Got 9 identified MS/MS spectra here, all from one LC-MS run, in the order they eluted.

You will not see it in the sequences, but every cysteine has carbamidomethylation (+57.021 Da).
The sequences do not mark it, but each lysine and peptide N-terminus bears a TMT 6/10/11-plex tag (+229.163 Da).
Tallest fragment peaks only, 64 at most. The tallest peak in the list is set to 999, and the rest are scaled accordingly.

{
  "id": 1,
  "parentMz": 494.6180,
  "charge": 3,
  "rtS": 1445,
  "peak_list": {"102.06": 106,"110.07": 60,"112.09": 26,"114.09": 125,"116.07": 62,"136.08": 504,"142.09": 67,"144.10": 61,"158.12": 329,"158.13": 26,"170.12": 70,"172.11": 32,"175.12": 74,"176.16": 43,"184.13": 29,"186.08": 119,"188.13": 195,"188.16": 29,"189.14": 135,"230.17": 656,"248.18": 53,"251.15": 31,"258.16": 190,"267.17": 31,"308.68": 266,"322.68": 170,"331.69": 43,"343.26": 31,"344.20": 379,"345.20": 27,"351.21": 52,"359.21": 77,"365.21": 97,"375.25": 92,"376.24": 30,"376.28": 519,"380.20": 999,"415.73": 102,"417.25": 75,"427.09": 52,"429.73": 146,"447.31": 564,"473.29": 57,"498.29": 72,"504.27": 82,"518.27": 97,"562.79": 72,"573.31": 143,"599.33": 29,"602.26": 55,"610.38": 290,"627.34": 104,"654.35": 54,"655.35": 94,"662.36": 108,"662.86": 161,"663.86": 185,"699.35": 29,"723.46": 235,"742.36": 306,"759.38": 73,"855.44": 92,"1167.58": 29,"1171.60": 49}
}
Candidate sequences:
* EREDLYAK | confident
Precursor mass error: +2.0 ppm | Organism: Mus musculus
Peak assignments: 102.06: imm E, 112.09: imm R-17, 136.08: imm Y, 230.17: whole tag, 258.16: b2^2, 322.68: b3^2, 359.21: b1, 376.28: y1, 380.20: b4^2, 447.31: y2, 498.29: b2-17, 518.27: b6^2, 610.38: y3, 627.34: b3-17, 723.46: y4, 742.36: b4-17, 759.38: b4, 855.44: b5-17

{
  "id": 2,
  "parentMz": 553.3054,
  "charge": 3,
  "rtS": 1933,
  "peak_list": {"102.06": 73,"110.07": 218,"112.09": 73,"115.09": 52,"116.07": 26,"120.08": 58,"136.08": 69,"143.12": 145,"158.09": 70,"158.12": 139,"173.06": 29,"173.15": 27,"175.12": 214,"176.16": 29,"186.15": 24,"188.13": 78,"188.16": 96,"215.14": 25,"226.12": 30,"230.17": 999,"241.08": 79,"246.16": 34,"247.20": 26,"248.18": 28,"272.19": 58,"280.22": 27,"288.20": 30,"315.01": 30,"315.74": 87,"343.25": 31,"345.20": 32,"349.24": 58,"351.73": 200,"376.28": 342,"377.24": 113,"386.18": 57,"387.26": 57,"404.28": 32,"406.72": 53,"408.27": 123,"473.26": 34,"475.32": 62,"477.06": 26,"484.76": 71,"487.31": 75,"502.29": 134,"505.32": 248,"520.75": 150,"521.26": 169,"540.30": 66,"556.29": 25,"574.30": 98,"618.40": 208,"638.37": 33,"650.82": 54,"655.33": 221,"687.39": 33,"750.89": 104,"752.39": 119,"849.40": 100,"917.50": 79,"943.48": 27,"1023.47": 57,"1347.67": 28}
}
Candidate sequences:
* FYDRNDIEK | confident
Precursor mass error: +4.0 ppm | Organism: Mus musculus
Peak assignments: 102.06: imm E, 112.09: imm R-17, 120.08: imm F, 136.08: imm Y, 230.17: whole tag, 349.24: a1, 376.28: y1, 377.24: b1, 386.18: int. DRN, 487.31: y2-18, 502.29: y6^2, 505.32: y2, 520.75: b6^2, 521.26: b6^2 13C, 540.30: b2, 618.40: y3, 655.33: b3, 1023.47: b6-17

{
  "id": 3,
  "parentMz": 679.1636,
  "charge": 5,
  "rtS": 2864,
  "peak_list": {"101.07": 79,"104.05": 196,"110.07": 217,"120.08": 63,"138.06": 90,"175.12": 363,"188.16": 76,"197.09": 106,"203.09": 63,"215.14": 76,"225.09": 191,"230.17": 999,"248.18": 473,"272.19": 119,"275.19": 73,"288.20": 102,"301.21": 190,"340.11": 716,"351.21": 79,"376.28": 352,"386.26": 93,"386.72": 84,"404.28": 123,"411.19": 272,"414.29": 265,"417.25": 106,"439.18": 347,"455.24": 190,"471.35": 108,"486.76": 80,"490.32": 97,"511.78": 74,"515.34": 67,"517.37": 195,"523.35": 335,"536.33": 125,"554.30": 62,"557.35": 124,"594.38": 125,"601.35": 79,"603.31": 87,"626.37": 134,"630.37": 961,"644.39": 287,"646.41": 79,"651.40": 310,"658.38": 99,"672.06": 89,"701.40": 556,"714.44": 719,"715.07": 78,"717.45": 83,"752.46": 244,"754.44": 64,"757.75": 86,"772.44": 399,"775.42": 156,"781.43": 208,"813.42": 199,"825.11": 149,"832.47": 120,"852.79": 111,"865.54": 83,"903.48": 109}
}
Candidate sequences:
* AITDAAMM(+15.99)AEELKKEQDTSAHLER | fairly confident
* AITDAAM(+15.99)MAEELKKEQDTSAHLER | doubtful
Precursor mass error: +2.5 ppm
Peak assignments, taking the likeliest candidate: 101.07: imm Q, 104.05: imm M, 110.07: imm H, 175.12: y1, 230.17: whole tag, 301.21: b1, 414.29: b2, 417.25: y3, 515.34: b3, 554.30: y4, 630.37: b4, 701.40: b5, 757.75: y15^3, 772.44: b6, 781.43: y16^3, 813.42: y7, 903.48: b7

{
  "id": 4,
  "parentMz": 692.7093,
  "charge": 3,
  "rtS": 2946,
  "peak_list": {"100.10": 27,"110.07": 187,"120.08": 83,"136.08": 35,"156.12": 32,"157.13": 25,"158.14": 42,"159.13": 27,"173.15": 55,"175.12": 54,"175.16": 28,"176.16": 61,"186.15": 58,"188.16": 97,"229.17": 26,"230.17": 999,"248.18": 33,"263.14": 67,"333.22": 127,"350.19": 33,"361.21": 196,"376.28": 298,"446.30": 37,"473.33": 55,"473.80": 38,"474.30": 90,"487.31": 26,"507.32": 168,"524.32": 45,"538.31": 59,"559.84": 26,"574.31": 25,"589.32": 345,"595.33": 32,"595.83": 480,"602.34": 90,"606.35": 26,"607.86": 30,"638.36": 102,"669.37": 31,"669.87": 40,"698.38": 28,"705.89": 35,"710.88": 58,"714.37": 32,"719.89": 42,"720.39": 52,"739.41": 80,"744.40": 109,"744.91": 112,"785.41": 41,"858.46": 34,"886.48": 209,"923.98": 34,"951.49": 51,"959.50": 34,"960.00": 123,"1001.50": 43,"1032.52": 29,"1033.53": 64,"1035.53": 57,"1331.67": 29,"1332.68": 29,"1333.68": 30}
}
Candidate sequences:
* MLDKEDFTMMK | confident
Precursor mass error: -0.6 ppm | Organism: Mus musculus
Peak assignments: 120.08: imm F, 230.17: whole tag, 333.22: a1, 361.21: b1, 376.28: y1, 446.30: a2, 473.80: b4^2, 474.30: b2, 487.31: int. KE, 507.32: y2, 538.31: b5^2, 589.32: b3, 595.83: b6^2, 602.34: int. DKE, 638.36: y3, 669.37: b7^2, 669.87: b7^2 13C, 710.88: b8-18^2, 719.89: b8^2, 720.39: b8^2 13C, 739.41: y4, 744.40: y8^2, 744.91: y8^2 13C, 785.41: b9^2, 858.46: y10^2, 886.48: y5, 1001.50: y6

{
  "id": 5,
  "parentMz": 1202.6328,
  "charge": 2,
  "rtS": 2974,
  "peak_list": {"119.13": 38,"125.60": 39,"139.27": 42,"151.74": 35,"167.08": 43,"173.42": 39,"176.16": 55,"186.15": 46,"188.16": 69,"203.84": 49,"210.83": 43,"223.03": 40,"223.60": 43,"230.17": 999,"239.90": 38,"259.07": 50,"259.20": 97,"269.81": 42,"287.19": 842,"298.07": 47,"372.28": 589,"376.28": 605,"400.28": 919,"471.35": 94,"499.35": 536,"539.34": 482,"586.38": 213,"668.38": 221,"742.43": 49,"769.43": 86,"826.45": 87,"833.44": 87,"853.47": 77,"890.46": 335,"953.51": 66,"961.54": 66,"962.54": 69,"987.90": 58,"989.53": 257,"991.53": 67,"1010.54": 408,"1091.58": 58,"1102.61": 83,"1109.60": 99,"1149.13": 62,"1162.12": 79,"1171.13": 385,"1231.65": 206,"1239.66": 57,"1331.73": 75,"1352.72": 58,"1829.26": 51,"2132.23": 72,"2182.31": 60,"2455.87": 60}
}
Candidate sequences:
* GIVSCSGVLEVGTM(+15.99)TEYK | confident
Precursor mass error: +3.3 ppm | Organism: Mus musculus
Peak assignments: 230.17: whole tag, 259.20: a1, 287.19: b1, 372.28: a2, 376.28: y1, 400.28: b2, 471.35: a3, 499.35: b3, 539.34: y2, 586.38: b4, 668.38: y3, 769.43: y4, 833.44: b6, 890.46: b7, 953.51: y6-64, 961.54: a8, 962.54: a8 13C, 989.53: b8, 1010.54: y7-64, 1102.61: b9, 1109.60: y8-64, 1231.65: b10

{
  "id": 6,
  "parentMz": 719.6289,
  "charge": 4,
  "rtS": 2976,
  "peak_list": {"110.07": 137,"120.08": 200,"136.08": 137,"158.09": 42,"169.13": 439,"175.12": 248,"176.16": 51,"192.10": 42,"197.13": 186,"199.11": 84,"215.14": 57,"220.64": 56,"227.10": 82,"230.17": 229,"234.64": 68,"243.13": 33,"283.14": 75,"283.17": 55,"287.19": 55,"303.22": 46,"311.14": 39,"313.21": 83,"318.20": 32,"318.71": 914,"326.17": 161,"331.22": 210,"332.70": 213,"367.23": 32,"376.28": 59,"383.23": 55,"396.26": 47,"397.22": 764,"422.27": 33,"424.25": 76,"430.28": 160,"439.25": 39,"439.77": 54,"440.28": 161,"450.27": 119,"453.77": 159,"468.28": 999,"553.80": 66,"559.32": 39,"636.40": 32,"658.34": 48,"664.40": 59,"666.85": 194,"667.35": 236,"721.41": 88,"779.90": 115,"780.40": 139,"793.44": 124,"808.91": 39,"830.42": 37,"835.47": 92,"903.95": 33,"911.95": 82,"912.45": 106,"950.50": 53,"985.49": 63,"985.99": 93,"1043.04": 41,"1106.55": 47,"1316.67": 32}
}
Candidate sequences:
* THPVEIFYTPEPERDYLEAAIR | confident
Precursor mass error: +3.8 ppm | Organism: Mus musculus
Peak assignments: 110.07: imm H, 120.08: imm F, 136.08: imm Y, 158.09: y1-17, 169.13: int. PV-28, 175.12: y1, 197.13: int. PV, 199.11: int. TP, 215.14: int. EI-28, 227.10: int. PE, 230.17: whole tag, 234.64: b2^2, 243.13: int. EI, 283.14: int. FY-28, 283.17: b3^2, 303.22: a1, 311.14: int. FY, 326.17: int. PVE, 331.22: b1, 332.70: b4^2, 397.22: b5^2, 430.28: y4, 439.25: int. PVEI, 440.28: a2, 450.27: b2-18, 453.77: b6^2, 468.28: b2, 553.80: y9^2, 559.32: y5, 636.40: a4, 658.34: y11-17^2, 664.40: b4, 666.85: y11^2, 667.35: y11^2 13C, 779.90: y13^2, 780.40: y13^2 13C, 793.44: b5, 830.42: y14^2, 835.47: y7, 911.95: y15^2, 912.45: y15^2 13C, 950.50: y8, 985.49: y16^2, 985.99: y16^2 13C, 1106.55: y18^2

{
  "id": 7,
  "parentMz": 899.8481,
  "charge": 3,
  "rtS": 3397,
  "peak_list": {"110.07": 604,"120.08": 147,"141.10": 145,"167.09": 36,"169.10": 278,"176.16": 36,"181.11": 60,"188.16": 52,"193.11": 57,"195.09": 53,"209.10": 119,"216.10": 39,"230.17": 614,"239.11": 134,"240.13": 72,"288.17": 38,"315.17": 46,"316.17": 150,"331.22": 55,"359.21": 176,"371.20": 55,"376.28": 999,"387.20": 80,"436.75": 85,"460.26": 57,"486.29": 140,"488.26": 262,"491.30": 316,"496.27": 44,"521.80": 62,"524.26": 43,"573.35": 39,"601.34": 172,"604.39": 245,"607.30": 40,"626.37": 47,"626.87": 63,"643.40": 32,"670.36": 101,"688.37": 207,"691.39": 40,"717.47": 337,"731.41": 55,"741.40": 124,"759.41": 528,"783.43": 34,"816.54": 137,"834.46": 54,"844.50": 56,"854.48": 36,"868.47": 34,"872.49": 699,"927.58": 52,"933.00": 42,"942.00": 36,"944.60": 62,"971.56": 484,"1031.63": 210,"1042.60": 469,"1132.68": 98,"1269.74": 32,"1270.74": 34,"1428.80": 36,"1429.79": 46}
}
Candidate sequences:
* EELSALVAPAFAHTSQVLIDK | confident
Precursor mass error: +2.6 ppm | Organism: Mus musculus
Peak assignments: 110.07: imm H, 120.08: imm F, 141.10: int. AP-28, 169.10: int. AP, 181.11: int. AH-28, 209.10: int. AH, 216.10: int. SQ, 230.17: whole tag, 239.11: int. HT, 240.13: int. APA, 315.17: int. SQV, 316.17: int. PAF, 331.22: a1, 359.21: b1, 376.28: y1, 387.20: int. APAF, 460.26: a2, 488.26: b2, 491.30: y2, 524.26: int. PAFAH, 573.35: a3, 601.34: b3, 604.39: y3, 670.36: b4-18, 688.37: b4, 717.47: y4, 731.41: a5, 741.40: b5-18, 759.41: b5, 783.43: b13^2, 816.54: y5, 844.50: a6, 854.48: b6-18, 868.47: b15-18^2, 872.49: b6, 927.58: y6-17, 933.00: b16-17^2, 944.60: y6, 971.56: b7, 1031.63: y7, 1042.60: b8, 1132.68: y8, 1269.74: y9, 1270.74: y9 13C, 1428.80: b12

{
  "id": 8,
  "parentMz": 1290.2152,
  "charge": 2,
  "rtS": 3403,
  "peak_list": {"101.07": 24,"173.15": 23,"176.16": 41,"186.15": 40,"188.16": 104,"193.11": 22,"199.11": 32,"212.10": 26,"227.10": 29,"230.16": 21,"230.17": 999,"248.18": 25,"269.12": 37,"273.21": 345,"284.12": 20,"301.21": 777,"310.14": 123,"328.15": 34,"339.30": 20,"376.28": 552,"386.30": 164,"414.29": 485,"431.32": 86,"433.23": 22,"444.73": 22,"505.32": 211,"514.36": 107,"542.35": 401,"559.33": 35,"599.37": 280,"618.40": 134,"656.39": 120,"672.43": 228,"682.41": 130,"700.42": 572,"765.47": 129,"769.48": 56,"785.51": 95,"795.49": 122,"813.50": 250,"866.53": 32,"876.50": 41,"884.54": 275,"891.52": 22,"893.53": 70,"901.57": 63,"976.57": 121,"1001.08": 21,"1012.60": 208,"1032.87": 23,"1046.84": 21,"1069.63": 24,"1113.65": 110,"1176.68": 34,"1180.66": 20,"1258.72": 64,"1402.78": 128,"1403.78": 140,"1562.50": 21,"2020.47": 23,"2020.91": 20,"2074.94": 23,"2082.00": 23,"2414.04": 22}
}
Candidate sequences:
* ALQGTIAQTPETVM(+15.99)QFLEK | confident
Precursor mass error: +3.0 ppm | Organism: Mus musculus
Peak assignments: 101.07: imm Q, 199.11: int. TP, 227.10: int. PE, 230.17: whole tag, 273.21: a1, 301.21: b1, 310.14: int. TPE-18, 328.15: int. TPE, 376.28: y1, 386.30: a2, 414.29: b2, 505.32: y2, 514.36: a3, 542.35: b3, 599.37: b4, 618.40: y3, 672.43: a5, 682.41: b5-18, 700.42: b5, 765.47: y4, 785.51: a6, 795.49: b6-18, 813.50: b6, 866.53: b7-18, 876.50: y5-17, 884.54: b7, 893.53: y5, 976.57: y6-64, 1012.60: b8, 1113.65: b9, 1176.68: y8-64, 1402.78: y10-64, 1403.78: y10-64 13C

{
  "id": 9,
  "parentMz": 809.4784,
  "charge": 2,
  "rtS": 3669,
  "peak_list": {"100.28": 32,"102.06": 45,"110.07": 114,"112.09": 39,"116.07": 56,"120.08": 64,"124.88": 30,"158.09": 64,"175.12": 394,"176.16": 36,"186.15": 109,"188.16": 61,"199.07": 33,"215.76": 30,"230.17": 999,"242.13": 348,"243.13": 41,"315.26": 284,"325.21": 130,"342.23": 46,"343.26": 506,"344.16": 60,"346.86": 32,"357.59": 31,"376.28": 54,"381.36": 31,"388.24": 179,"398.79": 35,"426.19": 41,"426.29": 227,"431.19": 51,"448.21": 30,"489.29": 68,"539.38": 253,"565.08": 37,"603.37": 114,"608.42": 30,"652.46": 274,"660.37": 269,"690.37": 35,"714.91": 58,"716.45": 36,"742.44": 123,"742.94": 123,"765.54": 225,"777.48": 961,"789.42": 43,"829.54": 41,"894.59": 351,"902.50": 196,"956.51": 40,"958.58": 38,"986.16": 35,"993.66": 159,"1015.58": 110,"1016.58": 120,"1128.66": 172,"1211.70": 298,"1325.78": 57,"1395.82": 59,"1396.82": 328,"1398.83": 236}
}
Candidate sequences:
* LM(+15.99)LLLEVISGER | confident
Precursor mass error: +3.0 ppm
Peak assignments: 102.06: imm E, 112.09: imm R-17, 158.09: y1-17, 175.12: y1, 230.17: whole tag, 315.26: a1, 343.26: b1, 344.16: y3-17, 426.29: b2-64, 431.19: y4-17, 448.21: y4, 539.38: b3-64, 603.37: b3, 652.46: b4-64, 660.37: y6, 716.45: b4, 765.54: b5-64, 777.48: prec-64^2, 789.42: y7, 829.54: b5, 894.59: b6-64, 902.50: y8, 958.58: b6, 993.66: b7-64, 1015.58: y9, 1016.58: y9 13C, 1128.66: y10, 1211.70: y11-64

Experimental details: The analysed material came from Mus musculus. Proteome profiling of tibialis anterior muscle from wild-type C57BL/6 mice and two dystrophin-deficient Duchenne muscular dystrophy models (mdx and mdx52) at three ages, with three mice per group. Each age was analysed as one TMT10 set containing all three genotypes, then fractionated by peptide isoelectric focusing. Sample conditions: strain: C57BL/6 background; material: tibialis anterior muscle; health: mixed: healthy and Duchenne muscular dystrophy models; time: 80 weeks of age; multiplexed genotypes: wild type, mdx, mdx52 (3 mice each); fraction: IEF fraction 57. Proteolytic enzyme: trypsin. How were the spectra acquired? On Q Exactive, using HCD.